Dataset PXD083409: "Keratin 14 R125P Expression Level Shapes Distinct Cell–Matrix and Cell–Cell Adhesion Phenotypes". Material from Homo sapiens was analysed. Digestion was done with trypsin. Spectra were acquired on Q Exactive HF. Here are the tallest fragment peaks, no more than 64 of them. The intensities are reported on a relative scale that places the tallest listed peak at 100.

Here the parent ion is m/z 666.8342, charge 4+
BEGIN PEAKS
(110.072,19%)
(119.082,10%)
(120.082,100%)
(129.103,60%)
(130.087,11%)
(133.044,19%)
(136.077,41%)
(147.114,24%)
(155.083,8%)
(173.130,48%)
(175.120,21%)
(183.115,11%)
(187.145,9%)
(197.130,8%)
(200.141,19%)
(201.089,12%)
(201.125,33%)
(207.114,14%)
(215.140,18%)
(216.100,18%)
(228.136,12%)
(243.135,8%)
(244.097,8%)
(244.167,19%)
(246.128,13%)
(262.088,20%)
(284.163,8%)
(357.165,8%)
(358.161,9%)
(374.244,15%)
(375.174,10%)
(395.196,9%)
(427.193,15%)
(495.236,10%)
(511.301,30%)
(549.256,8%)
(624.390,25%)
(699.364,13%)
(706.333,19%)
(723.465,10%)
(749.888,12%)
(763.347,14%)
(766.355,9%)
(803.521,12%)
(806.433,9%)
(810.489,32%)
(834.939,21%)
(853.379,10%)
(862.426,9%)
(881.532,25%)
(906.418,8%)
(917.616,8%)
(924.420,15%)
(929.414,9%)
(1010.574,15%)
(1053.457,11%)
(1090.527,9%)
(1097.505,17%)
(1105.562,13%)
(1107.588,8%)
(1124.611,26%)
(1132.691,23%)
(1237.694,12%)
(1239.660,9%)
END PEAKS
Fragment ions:
147.114 y1 +K
374.244 y3 +NL
511.301 y4 +H
624.390 y5 +L
723.465 y6 +V
810.489 y7 +S
881.532 y8 +A
1010.574 y9 +E
1124.611 y10 +N
1237.694 y11 +L
699.364 y12^2+ +C[+57.0215]
749.888 y13^2+ +T
806.433 y14^2+ +L
706.333 b6
853.379 b7 +M[+15.9949]
427.193 b7^2+
924.420 b8 +A
1053.457 b9 +E
129.103 y1-H2O
130.087 y1-NH3
1107.588 y10-NH3
862.426 y15-NH3^2+
906.418 b8-H2O
207.114 a2
187.145 int. LT-CO
197.130 int. LT-H2O
200.141 int. LN-CO
201.089 int. AE
215.140 int. LT
228.136 int. LN
243.135 int. EL
262.088 int. TC[+57.0215]
375.174 int. LTC[+57.0215]
110.072 imm. H
120.082 imm. F
133.044 imm. C(cam)
Proposed peptides:
- FSKVEDM[+15.9949]AELTC[+57.0215]LNEASVLHNLK (very high, 99%)
PTMs: oxidation on M7 and carbamidomethylation on C12
Molecular formula: C114H186N30O39S2
Theoretical neutral mass: 2663.2935 Da
Mass error: +5.3 ppm
Share of listed intensity explained: 62%
Bonds covered: 16 of 22
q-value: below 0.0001
Observed mass: 2663.308 Da